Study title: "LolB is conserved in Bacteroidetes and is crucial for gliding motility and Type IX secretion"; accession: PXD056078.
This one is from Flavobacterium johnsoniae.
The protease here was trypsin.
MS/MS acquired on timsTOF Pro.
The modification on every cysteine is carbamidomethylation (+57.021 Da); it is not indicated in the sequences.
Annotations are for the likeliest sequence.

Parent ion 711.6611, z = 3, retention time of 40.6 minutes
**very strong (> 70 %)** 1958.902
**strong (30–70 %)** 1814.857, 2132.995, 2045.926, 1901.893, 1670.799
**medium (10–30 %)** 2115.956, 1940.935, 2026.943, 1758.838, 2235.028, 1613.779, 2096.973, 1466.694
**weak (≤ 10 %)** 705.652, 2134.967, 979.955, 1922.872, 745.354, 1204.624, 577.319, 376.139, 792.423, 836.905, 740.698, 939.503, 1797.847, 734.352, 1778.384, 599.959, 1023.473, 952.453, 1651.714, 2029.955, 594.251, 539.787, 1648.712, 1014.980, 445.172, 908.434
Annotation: 376.139 -> b5, 445.172 -> b6-H2O, 705.652 -> parent-H2O+++, 792.423 -> y7, 939.503 -> y8, 979.955 -> y18++, 1023.473 -> y19++, 1204.624 -> y10, 1466.694 -> y12, 1613.779 -> y13, 1670.799 -> y14, 1797.847 -> y16-NH3, 1814.857 -> y16, 1901.893 -> y17, 1958.902 -> y18, 2045.926 -> y19
ID: SSGSGSGFFDQHFSQPFSVK - high
Molecular formula: C96H133N25O31
Mass error: +0.7 ppm
Matched intensity: 58%
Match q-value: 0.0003
Observed mass: 2131.961 Da
Residues whose order the peaks leave open: F9-D10, Q11-H12, S14-K20